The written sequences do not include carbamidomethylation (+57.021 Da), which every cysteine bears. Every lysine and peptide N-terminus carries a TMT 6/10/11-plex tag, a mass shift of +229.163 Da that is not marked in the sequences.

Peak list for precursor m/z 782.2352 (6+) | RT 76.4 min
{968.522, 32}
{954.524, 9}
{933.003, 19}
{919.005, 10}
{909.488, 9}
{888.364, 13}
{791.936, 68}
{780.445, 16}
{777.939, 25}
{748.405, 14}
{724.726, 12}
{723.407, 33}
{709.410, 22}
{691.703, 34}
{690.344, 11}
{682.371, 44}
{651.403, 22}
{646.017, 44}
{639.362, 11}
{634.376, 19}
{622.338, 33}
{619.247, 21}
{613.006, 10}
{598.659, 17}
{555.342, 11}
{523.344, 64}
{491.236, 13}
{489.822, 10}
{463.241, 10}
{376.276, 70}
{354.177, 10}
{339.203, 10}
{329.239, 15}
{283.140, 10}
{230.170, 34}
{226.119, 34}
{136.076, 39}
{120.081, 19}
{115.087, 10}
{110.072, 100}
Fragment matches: 376.28 y1 +K, 523.34 y2 +F, 651.40 y3 +Q, 780.45 y4 +E, 909.49 y5 +E, 329.24 b1 +V, 639.36 b11²⁺, 723.41 b13²⁺ +PA, 791.94 b14²⁺ +H, 598.66 b17³⁺ +PGG, 933.00 b18²⁺ +A, 622.34 b18³⁺, 968.52 b19²⁺ +A, 646.02 b19³⁺, 691.70 b20³⁺ +H, 724.73 b21³⁺ +V, 748.41 b22³⁺ +A, 634.38 y3-NH3, 226.12 int. PQ, 283.14 int. PGGA, 339.20 int. PQL, 354.18 int. PGGAA, 491.24 int. PGGAAH, 619.25 int. PPDHGD, 110.07 imm. H, 120.08 imm. F, 136.08 imm. Y, 230.17 intact tag
Ranked matches:
1. VLGGQERPGPGPAHPGGAAHVAPQLQPPDHGDWTYEEQFK with an M+2 precursor (probable)
Modifications: only the fixed ones | Molecular formula: C205[13C]8H315N57[15N]2O61 | Calculated mass: 4685.3570 Da | Bonds covered: 15 of 39 | Protein match: AT-rich interactive domain-containing protein 3A (ARID3A, Q99856) | Location: 191-230 | Neutral mass: 4687.368 Da (M+2 peak)

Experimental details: Species of origin: Homo sapiens. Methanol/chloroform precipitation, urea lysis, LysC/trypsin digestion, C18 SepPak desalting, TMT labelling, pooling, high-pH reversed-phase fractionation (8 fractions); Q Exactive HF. Conditions of this sample: run type: fraction series; material: cells; fraction: 4. The protease used was trypsin. Run on Q Exactive HF, fragmented with HCD.